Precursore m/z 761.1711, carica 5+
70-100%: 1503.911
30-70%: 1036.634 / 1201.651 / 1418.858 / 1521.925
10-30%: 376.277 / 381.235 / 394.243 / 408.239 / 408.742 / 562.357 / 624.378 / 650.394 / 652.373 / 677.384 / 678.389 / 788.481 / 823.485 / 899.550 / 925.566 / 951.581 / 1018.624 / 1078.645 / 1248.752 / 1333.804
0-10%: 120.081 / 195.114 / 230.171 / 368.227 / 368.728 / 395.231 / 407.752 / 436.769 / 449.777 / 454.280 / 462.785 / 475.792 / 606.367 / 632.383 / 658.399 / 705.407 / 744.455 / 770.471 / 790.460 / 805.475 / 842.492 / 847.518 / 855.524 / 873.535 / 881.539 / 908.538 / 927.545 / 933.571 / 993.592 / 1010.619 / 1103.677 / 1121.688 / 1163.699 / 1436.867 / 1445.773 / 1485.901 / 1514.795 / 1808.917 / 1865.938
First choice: (tmt)-SEPDK(tmt)ADPFSFEGPEIVDC(cam)DGC(cam)TIDWK(tmt)
Estimated probability: 90%
PTMs: a TMT 6/10/11-plex tag on the N-terminus, a TMT 6/10/11-plex tag on K5, carbamidomethylation on C19, carbamidomethylation on C22 and a TMT 6/10/11-plex tag on K27; Formula: C159[13C]12H256N35[15N]3O55S2; Calculated mass: 3800.8158 Da; Error: +0.9 ppm; Intensity explained: 13%; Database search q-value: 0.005; Order taken from the database: S1-D7, P8-F9, S10-E12, P14-I24
Fragment ions: imm F 120.081, whole tag 230.171, y1 376.277, y2 562.357, y3 677.384, b7 1201.651, b9 1445.773, b10-H2O 1514.795, b12 1808.917, b13 1865.938

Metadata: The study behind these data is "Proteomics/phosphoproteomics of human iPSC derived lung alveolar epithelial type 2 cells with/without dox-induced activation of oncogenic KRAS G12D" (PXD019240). Organism(s): Homo sapiens. The sample: strain: iPSC line with NKX2-1 GFP and SFTPC tdTomato reporters; material: iPSC-derived alveolar epithelial type 2 cells; genotype: doxycycline-inducible KRAS G12D in AAVS1; extract: whole proteome; tmt mix: doxycycline vs vehicle. The digest was prepared with trypsin. The measurements were made on Q Exactive HF-X. Multiply charged fragments may be listed at their singly charged m/z, since the data were charge-deconvoluted.